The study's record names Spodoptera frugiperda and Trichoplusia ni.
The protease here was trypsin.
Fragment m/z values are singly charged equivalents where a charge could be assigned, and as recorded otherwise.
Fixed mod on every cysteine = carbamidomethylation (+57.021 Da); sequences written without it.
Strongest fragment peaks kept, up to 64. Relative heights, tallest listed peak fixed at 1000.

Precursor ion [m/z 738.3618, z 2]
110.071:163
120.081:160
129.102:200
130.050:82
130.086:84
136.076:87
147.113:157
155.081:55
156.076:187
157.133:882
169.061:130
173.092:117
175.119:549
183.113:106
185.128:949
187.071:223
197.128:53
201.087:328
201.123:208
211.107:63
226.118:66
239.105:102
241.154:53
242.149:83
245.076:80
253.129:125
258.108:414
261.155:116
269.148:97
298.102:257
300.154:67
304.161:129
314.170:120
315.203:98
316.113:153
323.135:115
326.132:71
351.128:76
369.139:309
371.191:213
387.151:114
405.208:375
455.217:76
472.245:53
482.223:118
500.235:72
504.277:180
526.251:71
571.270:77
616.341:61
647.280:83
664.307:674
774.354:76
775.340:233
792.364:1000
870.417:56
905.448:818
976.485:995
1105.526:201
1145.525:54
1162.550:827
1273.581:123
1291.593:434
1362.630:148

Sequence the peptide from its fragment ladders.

Neutral mass 1474.709 Da (precursor m/z 738.3618, 2+).

y ions: C-terminus first, starting mass water plus a proton (19.018):
y1 175.119: +156.101 = R
y2 304.161: +129.042 = E
y3 405.208: +101.047 = T
y4 504.277: +99.069 = V
y5 664.307: +160.030 = C(+57.02)
y6 792.364: +128.057 = Q
y7 905.448: +113.084 = L/I
y8 976.485: +71.037 = A
y9 1105.526: +129.041 = E
y10 1162.550: +57.024 = G
y11 1291.593: +129.043 = E
y12 1362.630: +71.037 = A
What remains between the final y ion and the whole peptide (MH+)? 113.09 = L/I

b series, N-terminal residue first, counted from a proton (1.007):
b2 185.128: +184.121 = a mass that would fit A + L/I
b3 314.170: +129.042 = E
b4 371.191: +57.021 = G
b5 500.235: +129.044 = E
b6 571.270: +71.035 = A

Matched peptide: LAEGEALQCVTER. Calculated mass: 1474.709 Da. Telling L from I takes more than these masses.

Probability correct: 0.99
Fragment annotation:
  157.13 a2
  169.06 EG-18 internal
  173.09 AE-28 internal
  175.12 y1
  183.11 VT-18 internal
  185.13 b2
  187.07 EG internal
  201.09 AE internal
  201.12 VT internal
  242.15 LQ internal
  258.11 AEG internal
  298.10 EGE-18 internal
  304.16 y2
  314.17 b3
  316.11 EGE internal
  371.19 b4
  387.15 AEGE internal
  405.21 y3
  482.22 b5-18
  500.24 b5
  504.28 y4
  571.27 b6
  647.28 y5-17
  664.31 y5
  774.35 y6-18
  775.34 y6-17
  792.36 y6
  905.45 y7
  976.49 y8
  1105.53 y9
  1145.53 y10-17
  1162.55 y10
  1273.58 y11-18
  1291.59 y11
  1362.63 y12